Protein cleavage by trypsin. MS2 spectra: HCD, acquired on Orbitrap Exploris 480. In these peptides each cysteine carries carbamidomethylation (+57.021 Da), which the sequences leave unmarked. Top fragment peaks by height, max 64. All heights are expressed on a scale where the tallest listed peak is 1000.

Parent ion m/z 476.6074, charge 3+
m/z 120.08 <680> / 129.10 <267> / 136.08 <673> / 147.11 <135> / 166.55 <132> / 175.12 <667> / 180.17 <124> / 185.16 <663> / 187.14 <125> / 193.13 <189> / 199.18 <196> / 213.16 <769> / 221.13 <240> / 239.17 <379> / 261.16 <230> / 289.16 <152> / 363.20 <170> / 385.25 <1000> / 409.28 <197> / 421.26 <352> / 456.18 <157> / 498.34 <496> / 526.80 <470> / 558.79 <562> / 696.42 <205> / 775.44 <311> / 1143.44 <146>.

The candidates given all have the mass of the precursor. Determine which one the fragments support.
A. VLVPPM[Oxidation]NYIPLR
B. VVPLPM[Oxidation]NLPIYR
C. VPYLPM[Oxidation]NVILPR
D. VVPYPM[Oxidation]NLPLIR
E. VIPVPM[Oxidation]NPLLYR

A, sequence VLVPPM[Oxidation]NYIPLR.

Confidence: very strong
Fragment ions: immonium Y at 136.08, y1 at 175.12, a2 at 185.16, y3^2 at 193.13, b2 at 213.16, y3 at 385.25, b4 at 409.28, y4 at 498.34, y9-CH4SO^2 at 526.80, y9^2 at 558.79, y6 at 775.44